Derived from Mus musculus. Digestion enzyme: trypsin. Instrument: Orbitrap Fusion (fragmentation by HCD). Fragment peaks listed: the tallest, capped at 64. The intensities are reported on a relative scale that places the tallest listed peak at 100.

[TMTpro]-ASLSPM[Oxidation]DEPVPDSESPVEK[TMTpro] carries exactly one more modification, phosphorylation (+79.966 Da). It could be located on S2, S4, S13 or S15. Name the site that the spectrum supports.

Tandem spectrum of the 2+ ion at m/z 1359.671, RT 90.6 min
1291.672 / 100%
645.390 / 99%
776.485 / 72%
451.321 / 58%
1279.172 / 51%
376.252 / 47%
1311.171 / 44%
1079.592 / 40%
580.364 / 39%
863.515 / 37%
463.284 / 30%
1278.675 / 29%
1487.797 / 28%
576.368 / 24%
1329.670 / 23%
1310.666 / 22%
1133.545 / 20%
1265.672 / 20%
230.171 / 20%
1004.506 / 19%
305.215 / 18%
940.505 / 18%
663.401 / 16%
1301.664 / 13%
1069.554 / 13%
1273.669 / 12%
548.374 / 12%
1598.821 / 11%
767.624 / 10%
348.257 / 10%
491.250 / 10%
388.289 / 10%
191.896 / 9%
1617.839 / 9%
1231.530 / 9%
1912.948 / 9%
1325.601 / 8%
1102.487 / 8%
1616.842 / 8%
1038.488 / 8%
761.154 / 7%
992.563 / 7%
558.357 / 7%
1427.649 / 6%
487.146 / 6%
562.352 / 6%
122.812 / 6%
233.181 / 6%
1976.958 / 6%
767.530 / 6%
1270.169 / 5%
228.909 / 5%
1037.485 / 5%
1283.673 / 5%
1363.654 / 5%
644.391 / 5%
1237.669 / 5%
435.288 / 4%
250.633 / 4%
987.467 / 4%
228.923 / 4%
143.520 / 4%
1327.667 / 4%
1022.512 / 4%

S4 accounts for b2 at 463.284 and b3 at 576.368, which S2 cannot do. Ion(s) y7 at 1079.592, y9 at 1291.672 and y11 at 1487.797: match for S4, no match for S13. Fits S4, not S15: y5 at 863.515, y7 at 1079.592 and y9 at 1291.672. The peptide is [TMTpro]-ASLS[Phospho]PM[Oxidation]DEPVPDSESPVEK[TMTpro], with the modification on S4.

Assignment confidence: 90%
Annotation:
1291.67: y9
645.39: b4-H3PO4
776.49: y4
451.32: y1
376.25: b1
1311.17: parent-H3PO4++ iso1
1079.59: y7
580.36: y2
863.52: y5
463.28: b2
1487.80: y11
576.37: b3
1329.67: b10-H3PO4
1310.67: parent-H3PO4++
1133.55: b8-H3PO4
1004.51: b7-H3PO4
305.22: intact tag
1273.67: y9-H2O
548.37: a3
1598.82: y12-H2O
348.26: a1
1617.84: y12 iso1
1231.53: b8
1102.49: b7
1616.84: y12
1038.49: b7-CH4SO
992.56: y6
558.36: b3-H2O
1427.65: b10
562.35: y2-H2O
1363.65: b10-CH4SO
435.29: a2
1327.67: parent-CH4SO++